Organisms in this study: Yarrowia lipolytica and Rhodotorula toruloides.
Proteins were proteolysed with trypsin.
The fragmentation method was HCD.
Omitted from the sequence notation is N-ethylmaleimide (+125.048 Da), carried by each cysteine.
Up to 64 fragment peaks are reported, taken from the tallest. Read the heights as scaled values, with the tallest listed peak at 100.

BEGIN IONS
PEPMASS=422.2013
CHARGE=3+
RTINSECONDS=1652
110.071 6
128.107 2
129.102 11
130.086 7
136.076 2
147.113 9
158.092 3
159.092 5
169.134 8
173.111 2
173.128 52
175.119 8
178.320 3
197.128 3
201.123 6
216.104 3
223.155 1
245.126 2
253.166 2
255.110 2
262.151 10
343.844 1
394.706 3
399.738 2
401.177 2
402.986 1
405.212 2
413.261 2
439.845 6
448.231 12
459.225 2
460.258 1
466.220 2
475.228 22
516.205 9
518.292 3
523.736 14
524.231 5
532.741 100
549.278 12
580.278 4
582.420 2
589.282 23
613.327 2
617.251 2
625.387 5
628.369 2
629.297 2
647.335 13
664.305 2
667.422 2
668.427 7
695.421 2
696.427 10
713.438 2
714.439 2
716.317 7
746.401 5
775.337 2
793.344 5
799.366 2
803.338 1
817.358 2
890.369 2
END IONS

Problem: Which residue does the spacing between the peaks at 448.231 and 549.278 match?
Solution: Spacing 101.047 -> threonine (T), residue mass 101.048.

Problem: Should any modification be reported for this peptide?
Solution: No, none.

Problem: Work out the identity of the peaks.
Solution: 158.092 y1-NH3 | 159.092 immonium W | 173.128 a2 | 175.119 y1 | 201.123 b2 | 216.104 y3-NH3²⁺ | 245.126 y2-NH3 | 262.151 y2 | 401.177 internal-DRE | 448.231 y3 | 466.220 y7-H2O²⁺ | 475.228 y7²⁺ | 516.205 internal-DRED | 523.736 y8-H2O²⁺ | 524.231 y8-NH3²⁺ | 532.741 y8²⁺ | 549.278 y4 | 580.278 y9-H2O²⁺ | 589.282 y9²⁺ | 664.305 y5 | 716.317 b6 | 775.337 y6-H2O | 793.344 y6

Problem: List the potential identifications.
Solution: SLDREDTWSR
Estimated confidence: 0.99

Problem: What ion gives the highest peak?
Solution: The annotation at m/z 532.741 is y8²⁺, which stands for the last 8 residues (DREDTWSR), charge 2+.

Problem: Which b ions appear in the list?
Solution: b2 and b6.

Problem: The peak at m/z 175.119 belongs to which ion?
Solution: m/z 175.119 is labelled y1, which refers to the last residue (R), charge 1+.

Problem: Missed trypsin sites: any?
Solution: Yes, 1; the enzyme did not cut after R4.